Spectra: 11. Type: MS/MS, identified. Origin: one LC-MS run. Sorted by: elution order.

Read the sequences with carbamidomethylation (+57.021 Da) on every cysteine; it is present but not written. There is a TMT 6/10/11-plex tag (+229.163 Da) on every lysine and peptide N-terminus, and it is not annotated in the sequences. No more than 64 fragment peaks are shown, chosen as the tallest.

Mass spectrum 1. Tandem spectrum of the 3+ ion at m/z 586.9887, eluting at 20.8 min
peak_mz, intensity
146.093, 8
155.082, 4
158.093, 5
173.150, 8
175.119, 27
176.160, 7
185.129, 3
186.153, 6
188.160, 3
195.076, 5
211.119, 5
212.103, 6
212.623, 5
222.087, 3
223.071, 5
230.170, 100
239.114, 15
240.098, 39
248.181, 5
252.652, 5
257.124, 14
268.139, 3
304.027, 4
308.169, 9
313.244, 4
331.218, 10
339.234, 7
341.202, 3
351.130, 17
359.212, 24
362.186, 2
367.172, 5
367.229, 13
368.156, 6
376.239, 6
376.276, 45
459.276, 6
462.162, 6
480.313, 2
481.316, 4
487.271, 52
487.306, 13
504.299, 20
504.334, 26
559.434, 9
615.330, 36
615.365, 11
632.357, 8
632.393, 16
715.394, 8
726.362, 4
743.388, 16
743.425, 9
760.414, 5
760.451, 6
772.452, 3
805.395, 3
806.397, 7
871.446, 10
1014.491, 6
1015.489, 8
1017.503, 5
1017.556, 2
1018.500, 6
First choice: EQQQQQQQQK
Chance of being right: 99%
Alternative assignments: none found
Identified fragments:
- intact tag, 230.170
- a1, 331.218
- b1, 359.212
- y1, 376.276
- a2, 459.276
- b2, 487.271
- y2-NH3, 487.306
- y2, 504.334
- b3, 615.330
- y3-NH3, 615.365
- y3, 632.393
- a4, 715.394
- b4-NH3, 726.362
- b4, 743.388
- y4-NH3, 743.425
- y4, 760.451
- b5, 871.446

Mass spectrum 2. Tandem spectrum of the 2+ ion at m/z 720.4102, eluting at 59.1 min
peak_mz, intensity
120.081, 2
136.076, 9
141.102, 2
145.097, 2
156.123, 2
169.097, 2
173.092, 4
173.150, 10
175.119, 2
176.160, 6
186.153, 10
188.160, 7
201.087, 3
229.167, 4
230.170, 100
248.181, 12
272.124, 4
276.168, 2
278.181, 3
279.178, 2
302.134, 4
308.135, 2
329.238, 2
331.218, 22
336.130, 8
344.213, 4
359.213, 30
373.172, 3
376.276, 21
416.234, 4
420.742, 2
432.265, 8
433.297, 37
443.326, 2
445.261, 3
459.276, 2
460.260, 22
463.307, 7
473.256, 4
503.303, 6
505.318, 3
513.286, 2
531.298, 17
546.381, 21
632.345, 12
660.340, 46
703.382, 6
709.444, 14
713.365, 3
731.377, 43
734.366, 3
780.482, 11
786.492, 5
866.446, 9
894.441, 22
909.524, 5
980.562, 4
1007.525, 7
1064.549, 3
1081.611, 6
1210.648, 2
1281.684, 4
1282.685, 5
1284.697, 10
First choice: ETAEAYLGK
Chance of being right: 99%
Alternative assignments: none found
Identified fragments:
- Imm-Y, 136.076
- int TA-CO, 145.097
- int TA, 173.092
- int AE, 201.087
- intact tag, 230.170
- int AEA, 272.124
- int TAE, 302.134
- a1, 331.218
- b1, 359.213
- int TAEA, 373.172
- y1, 376.276
- a2, 432.265
- y2, 433.297
- b2, 460.260
- a3, 503.303
- b3-H2O, 513.286
- b3, 531.298
- y3, 546.381
- a4, 632.345
- b4, 660.340
- a5, 703.382
- y4, 709.444
- b5-H2O, 713.365
- b5, 731.377
- y5, 780.482
- a6, 866.446
- b6, 894.441
- y6, 909.524
- y7, 980.562
- b7, 1007.525
- b8, 1064.549
- y8, 1081.611

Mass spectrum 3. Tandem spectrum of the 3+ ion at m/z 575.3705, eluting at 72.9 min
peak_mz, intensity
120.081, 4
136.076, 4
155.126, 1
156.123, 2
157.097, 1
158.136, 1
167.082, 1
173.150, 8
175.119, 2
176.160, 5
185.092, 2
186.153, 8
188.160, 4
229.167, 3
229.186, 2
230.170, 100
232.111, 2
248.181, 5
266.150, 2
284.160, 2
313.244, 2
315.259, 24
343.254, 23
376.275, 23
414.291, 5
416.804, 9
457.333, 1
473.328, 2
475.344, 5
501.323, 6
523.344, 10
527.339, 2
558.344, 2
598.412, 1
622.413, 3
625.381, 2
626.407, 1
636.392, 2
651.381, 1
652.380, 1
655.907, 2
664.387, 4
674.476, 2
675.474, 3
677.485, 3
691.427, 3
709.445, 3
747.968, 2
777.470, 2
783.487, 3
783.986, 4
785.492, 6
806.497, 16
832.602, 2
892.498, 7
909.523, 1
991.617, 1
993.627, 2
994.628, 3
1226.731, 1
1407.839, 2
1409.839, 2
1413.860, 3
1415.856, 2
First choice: LASYLDKVK
Chance of being right: 99%
Alternative assignments: none found
Identified fragments:
- Imm-Y, 136.076
- intact tag, 230.170
- a1, 315.259
- b1, 343.254
- y1, 376.275
- b2, 414.291
- y3++, 416.804
- y2-H2O, 457.333
- a3, 473.328
- y2, 475.344
- b3, 501.323
- b7++, 625.381
- a4, 636.392
- y7++, 655.907
- b4, 664.387
- y8++, 691.427
- b5, 777.470
- y3, 832.602
- b6, 892.498

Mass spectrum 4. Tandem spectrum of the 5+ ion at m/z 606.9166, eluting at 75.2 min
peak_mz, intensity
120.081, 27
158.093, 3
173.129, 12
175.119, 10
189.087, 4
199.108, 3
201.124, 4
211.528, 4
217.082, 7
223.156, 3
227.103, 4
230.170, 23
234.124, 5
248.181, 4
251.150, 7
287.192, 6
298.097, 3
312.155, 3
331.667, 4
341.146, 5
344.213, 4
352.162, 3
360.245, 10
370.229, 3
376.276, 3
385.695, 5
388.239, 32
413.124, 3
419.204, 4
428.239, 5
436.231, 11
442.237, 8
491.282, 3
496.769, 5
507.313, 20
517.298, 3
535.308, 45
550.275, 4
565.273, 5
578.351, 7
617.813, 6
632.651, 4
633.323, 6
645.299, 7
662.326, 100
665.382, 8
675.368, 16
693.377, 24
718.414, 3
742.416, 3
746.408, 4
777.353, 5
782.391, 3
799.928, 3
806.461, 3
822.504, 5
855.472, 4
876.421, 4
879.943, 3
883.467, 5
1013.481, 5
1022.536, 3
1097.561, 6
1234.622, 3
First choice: GTFASLSELHCDKLHVDPENFR
Chance of being right: 99%
Alternative assignments: none found
Identified fragments:
- Imm-F, 120.081
- y1-NH3, 158.093
- int SL-CO, 173.129
- y1, 175.119
- int SE-CO, 189.087
- int PE-CO, 199.108
- int SL, 201.124
- int SE, 217.082
- int LH-CO, 223.156
- int PE, 227.103
- intact tag, 230.170
- int LH, 251.150
- b1, 287.192
- int HC, 298.097
- int VDP, 312.155
- y5++, 331.667
- int PEN, 341.146
- int HVD, 352.162
- a2, 360.245
- b2-H2O, 370.229
- b2, 388.239
- int HCD, 413.124
- y3-NH3, 419.204
- y3, 436.231
- a3, 507.313
- b3-H2O, 517.298
- b3, 535.308
- y4, 565.273
- y13+++, 632.651
- int CDK, 633.323
- y5-NH3, 645.299
- y5, 662.326
- a5, 665.382
- b5-H2O, 675.368
- b5, 693.377
- y10++, 742.416
- int CDKL, 746.408
- y6, 777.353
- y11++, 799.928
- b6, 806.461
- y7, 876.421
- y12++, 879.943
- y8, 1013.481
- b8, 1022.536

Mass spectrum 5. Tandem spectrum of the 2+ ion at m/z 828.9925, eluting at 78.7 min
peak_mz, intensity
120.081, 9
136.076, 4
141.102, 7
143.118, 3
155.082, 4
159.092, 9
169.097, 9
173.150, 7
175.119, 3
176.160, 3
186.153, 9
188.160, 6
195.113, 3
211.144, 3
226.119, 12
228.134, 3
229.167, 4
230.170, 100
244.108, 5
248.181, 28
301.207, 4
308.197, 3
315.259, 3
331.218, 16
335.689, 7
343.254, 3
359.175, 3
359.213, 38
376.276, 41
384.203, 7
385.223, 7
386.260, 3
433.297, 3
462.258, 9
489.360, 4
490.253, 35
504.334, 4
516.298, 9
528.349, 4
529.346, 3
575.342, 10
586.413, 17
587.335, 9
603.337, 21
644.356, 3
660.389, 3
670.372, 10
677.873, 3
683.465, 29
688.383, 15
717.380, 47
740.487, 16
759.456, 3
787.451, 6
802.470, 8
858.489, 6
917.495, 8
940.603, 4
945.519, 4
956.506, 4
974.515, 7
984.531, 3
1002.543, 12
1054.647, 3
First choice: EMLNISGPPLK
Chance of being right: 99%
Alternative assignments: none found
Identified fragments:
- int GP, 155.082
- int PP, 195.113
- int PL, 211.144
- int LN, 228.134
- intact tag, 230.170
- int PPL, 308.197
- a1, 331.218
- int MLN, 359.175
- b1, 359.213
- y1, 376.276
- a2, 462.258
- y2, 489.360
- b2, 490.253
- a3, 575.342
- y3, 586.413
- b3, 603.337
- y4, 683.465
- b4, 717.380
- y5, 740.487
- b6, 917.495
- y7, 940.603
- b7-H2O, 956.506
- b7, 974.515
- y8, 1054.647

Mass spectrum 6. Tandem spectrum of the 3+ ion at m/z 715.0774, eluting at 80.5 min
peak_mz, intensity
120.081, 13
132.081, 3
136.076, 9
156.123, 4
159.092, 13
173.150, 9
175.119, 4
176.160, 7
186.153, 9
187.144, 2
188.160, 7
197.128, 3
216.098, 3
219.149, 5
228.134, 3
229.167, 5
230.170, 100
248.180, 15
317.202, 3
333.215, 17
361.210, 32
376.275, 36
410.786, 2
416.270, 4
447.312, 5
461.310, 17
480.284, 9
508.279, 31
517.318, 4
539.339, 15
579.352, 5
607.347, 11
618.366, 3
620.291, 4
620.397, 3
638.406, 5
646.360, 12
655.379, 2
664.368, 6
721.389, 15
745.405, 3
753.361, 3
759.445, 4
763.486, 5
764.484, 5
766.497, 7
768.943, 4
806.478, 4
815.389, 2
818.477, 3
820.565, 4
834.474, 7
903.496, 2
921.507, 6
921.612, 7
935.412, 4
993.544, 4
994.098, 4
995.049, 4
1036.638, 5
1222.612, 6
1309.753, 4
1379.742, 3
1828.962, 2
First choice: MFVGGLSWDTSKK
Chance of being right: 99%
Alternative assignments: none found
Identified fragments:
- Imm-F, 120.081
- Imm-W, 159.092
- int GGL, 228.134
- intact tag, 230.170
- a1, 333.215
- b1, 361.210
- y1, 376.275
- y3++, 410.786
- y4++, 461.310
- a2, 480.284
- b2, 508.279
- a3, 579.352
- b3, 607.347
- b4-H2O, 646.360
- y7++, 655.379
- b4, 664.368
- b5, 721.389
- y10++, 768.943
- a6, 806.478
- y11++, 818.477
- y3, 820.565
- b6, 834.474
- b7-H2O, 903.496
- b7, 921.507
- y4, 921.612
- y5, 1036.638
- b9, 1222.612
- y7, 1309.753

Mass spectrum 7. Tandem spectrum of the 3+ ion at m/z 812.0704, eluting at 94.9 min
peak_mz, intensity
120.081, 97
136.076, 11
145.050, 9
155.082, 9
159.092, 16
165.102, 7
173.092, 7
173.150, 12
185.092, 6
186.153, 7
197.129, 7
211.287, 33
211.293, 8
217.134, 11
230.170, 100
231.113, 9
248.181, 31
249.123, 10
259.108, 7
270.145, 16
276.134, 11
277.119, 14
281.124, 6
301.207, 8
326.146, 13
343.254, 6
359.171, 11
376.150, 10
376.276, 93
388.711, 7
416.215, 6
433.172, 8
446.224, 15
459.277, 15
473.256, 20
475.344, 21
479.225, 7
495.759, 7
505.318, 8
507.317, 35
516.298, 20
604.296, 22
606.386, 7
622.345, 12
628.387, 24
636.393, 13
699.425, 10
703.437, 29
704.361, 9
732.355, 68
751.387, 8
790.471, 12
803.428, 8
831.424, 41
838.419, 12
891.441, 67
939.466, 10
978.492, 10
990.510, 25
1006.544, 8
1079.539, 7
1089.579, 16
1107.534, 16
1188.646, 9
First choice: ENMQVFEFQLTSEDMK
Chance of being right: 99%
Alternative assignments: none found
Identified fragments:
- Imm-F, 120.081
- intact tag, 230.170
- y1, 376.276
- b2, 473.256
- y2, 507.317
- b3, 604.296
- y3, 622.345
- a4, 704.361
- b4, 732.355
- y4, 751.387
- a5, 803.428
- b5, 831.424
- y5, 838.419
- y6, 939.466
- b6, 978.492
- a7, 1079.539
- b7, 1107.534

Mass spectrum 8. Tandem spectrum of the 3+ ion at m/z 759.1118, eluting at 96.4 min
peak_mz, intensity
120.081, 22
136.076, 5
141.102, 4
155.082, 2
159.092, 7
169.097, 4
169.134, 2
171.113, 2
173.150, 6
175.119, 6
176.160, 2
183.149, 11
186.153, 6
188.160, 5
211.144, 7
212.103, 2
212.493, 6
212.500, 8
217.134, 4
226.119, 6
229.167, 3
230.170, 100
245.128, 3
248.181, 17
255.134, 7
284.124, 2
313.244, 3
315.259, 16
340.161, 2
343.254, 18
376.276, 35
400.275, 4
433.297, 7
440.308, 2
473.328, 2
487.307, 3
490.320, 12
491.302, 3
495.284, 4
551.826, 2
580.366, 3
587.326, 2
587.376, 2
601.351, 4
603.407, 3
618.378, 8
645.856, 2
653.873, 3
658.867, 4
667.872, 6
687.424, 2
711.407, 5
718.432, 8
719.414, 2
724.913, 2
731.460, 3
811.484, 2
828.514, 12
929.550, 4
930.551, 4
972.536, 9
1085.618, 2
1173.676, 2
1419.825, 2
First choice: LFLDRDLMTLPIQNK
Chance of being right: 99%
Alternative assignments: none found
Identified fragments:
- Imm-F, 120.081
- intact tag, 230.170
- a1, 315.259
- b1, 343.254
- y1, 376.276
- b2, 490.320
- b6++, 495.284
- b7++, 551.826
- y3-NH3, 601.351
- b3, 603.407
- y3, 618.378
- b9-H2O++, 658.867
- b9++, 667.872
- b4, 718.432
- y4, 731.460
- y5-NH3, 811.484
- y5, 828.514
- b6-NH3, 972.536
- b7-NH3, 1085.618
- y8, 1173.676

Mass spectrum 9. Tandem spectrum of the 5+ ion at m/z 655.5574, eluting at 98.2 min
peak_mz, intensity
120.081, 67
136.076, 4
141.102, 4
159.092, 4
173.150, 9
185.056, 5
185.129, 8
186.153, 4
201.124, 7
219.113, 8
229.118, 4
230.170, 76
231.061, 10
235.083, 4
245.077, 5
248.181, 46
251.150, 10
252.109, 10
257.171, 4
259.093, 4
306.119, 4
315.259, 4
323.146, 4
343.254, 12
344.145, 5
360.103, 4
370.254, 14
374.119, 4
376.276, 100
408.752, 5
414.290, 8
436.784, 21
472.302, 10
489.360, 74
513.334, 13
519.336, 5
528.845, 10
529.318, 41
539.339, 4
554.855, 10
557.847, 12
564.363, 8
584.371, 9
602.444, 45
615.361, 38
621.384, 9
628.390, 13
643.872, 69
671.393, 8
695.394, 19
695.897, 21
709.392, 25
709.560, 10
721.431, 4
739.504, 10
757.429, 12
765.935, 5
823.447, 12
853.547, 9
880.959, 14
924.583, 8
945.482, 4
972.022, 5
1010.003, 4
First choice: LADIDKDGMLDDEEFALANHLIK
Chance of being right: 99%
Alternative assignments: none found
Identified fragments:
- Imm-F, 120.081
- int AL, 185.129
- int DI-CO, 201.124
- int FA, 219.113
- int DI, 229.118
- intact tag, 230.170
- int DD, 231.061
- int DE, 245.077
- int HL, 251.150
- int NH, 252.109
- int EE, 259.093
- a1, 315.259
- int ANH, 323.146
- b1, 343.254
- int DID, 344.145
- int DDE, 360.103
- y4++, 370.254
- int DEE, 374.119
- y1, 376.276
- b2, 414.290
- y2, 489.360
- y7++, 519.336
- b3, 529.318
- y8++, 554.855
- b6++, 557.847
- y3, 602.444
- b7++, 615.361
- y9++, 628.390
- b8++, 643.872
- b9++, 709.392
- y4, 739.504
- b5, 757.429
- b10++, 765.935
- b11++, 823.447
- y5, 853.547
- b12++, 880.959
- y6, 924.583
- b13++, 945.482
- b14++, 1010.003

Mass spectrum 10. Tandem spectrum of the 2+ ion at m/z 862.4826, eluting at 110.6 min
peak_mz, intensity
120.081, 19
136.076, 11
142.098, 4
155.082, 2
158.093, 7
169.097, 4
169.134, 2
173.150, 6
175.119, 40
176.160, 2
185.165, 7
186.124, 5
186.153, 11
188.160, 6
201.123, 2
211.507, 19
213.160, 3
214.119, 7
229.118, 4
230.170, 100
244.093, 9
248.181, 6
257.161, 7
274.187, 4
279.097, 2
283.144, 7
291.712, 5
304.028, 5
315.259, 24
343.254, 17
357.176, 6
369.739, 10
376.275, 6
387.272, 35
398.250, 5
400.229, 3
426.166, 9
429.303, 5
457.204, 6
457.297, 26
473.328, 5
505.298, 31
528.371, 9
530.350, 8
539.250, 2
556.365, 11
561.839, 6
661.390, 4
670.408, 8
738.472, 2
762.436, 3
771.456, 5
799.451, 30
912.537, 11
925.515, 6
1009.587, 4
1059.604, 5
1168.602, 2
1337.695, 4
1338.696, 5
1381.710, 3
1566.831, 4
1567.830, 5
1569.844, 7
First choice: INVNEIFYDLVR
Chance of being right: 99%
Alternative assignments: none found
Identified fragments:
- Imm-F, 120.081
- Imm-Y, 136.076
- y1-NH3, 158.093
- y1, 175.119
- int LV-CO, 185.165
- int NV-CO, 186.124
- int DL-CO, 201.123
- int LV, 213.160
- int NV, 214.119
- int DL, 229.118
- intact tag, 230.170
- int NE, 244.093
- y2-NH3, 257.161
- y2, 274.187
- int YD, 279.097
- a1, 315.259
- b1, 343.254
- int NEI, 357.176
- y3, 387.272
- int FYD, 426.166
- a2, 429.303
- int NVNE, 457.204
- b2, 457.297
- a3, 528.371
- int IFYD, 539.250
- b3, 556.365
- b4, 670.408
- a5, 771.456
- b5, 799.451
- b6, 912.537
- y7, 925.515
- b7, 1059.604
- y9, 1168.602
- b9, 1337.695
- b9 iso1, 1338.696
- y11, 1381.710

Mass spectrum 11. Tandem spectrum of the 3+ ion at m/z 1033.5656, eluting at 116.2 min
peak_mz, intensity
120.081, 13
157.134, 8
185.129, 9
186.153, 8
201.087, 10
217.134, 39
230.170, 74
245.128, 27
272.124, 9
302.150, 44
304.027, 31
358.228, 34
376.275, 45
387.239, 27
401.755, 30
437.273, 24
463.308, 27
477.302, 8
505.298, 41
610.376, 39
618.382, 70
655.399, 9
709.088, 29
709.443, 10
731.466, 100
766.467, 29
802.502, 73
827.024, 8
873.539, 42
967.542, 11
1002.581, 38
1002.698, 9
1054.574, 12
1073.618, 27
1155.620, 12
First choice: QFLLAAEAIDDIPFGITSNSGVFSK
Chance of being right: 99%
Alternative assignments: none found
Identified fragments:
- Imm-F, 120.081
- int LA-CO, 157.134
- int LA, 185.129
- int AE, 201.087
- int PF-CO, 217.134
- intact tag, 230.170
- int PF, 245.128
- int AAE, 272.124
- int PFG, 302.150
- b1, 358.228
- y1, 376.275
- y2, 463.308
- a2, 477.302
- b2, 505.298
- y3, 610.376
- b3, 618.382
- y4, 709.443
- b4, 731.466
- y5, 766.467
- b5, 802.502
- b6, 873.539
- y7, 967.542
- b7, 1002.581
- y8, 1054.574
- b8, 1073.618
- y9, 1155.620

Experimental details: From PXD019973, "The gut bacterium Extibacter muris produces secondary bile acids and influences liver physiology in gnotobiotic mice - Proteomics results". Source organism: Mus musculus. Mice were colonized from birth with the minimal microbiota Oligo-MM with or without Extibacter muris and fed a low-fat or high-fat diet for eight weeks. Liver proteomes were measured by TMT-labelled untargeted proteomics to assess the effect of E. muris colonization. Conditions of this sample: material: liver. The proteins underwent trypsin digestion. Source instrument: Q Exactive HF.